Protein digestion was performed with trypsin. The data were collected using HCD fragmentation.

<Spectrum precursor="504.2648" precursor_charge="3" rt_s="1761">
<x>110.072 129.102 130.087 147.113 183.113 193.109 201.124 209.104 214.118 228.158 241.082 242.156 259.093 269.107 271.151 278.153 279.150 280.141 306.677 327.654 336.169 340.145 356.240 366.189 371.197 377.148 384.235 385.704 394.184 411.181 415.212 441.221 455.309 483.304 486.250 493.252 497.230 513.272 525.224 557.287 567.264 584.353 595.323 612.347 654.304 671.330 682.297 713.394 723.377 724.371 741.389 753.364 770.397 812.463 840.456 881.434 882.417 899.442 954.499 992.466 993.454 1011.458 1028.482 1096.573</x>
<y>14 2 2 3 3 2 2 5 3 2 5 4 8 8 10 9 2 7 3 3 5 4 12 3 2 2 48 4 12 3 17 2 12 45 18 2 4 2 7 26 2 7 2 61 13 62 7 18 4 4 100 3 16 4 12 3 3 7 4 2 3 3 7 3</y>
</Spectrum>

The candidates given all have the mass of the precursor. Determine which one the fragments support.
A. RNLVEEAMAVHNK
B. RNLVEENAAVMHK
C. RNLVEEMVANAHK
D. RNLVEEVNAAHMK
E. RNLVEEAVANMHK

Candidate D: RNLVEEVNAAHMK.

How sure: confident
Identified fragments: {"b6": 741.389, "y6": 671.330, "b5": 612.347, "b3": 384.235, "b4": 483.304, "y5": 557.287, "y4": 486.250, "a6": 713.394, "y3": 415.212, "y7": 770.397, "imm. H": 110.072, "y6-NH3": 654.304, "b7": 840.456, "a4": 455.309, "a3": 356.240, "internal NAAH": 394.184, "b2": 271.151, "y2": 278.153, "internal EE": 259.093, "internal HM": 269.107, "internal AAH": 280.141, "y8": 899.442, "y9": 1028.482, "a5": 584.353, "y6(2+)": 336.169, "internal EE-H2O": 241.082, "internal AH": 209.104, "b4(2+)": 242.156, "b6-H2O": 723.377, "internal AHM": 340.145, "a7": 812.463, "b8": 954.499, "y7(2+)": 385.704, "y1": 147.113, "b10": 1096.573, "y7-NH3": 753.364, "y6-NH3(2+)": 327.654, "internal VN": 214.118, "y9-NH3": 1011.458, "internal AAHM": 411.181, "y8-H2O": 881.434, "y8-NH3": 882.417, "b5(2+)": 306.677, "b9(2+)": 513.272, "b5-NH3": 595.323, "y5(2+)": 279.150, "b6(2+)": 371.197, "y1-NH3": 130.087, "y8-H2O(2+)": 441.221, "y1-H2O": 129.102}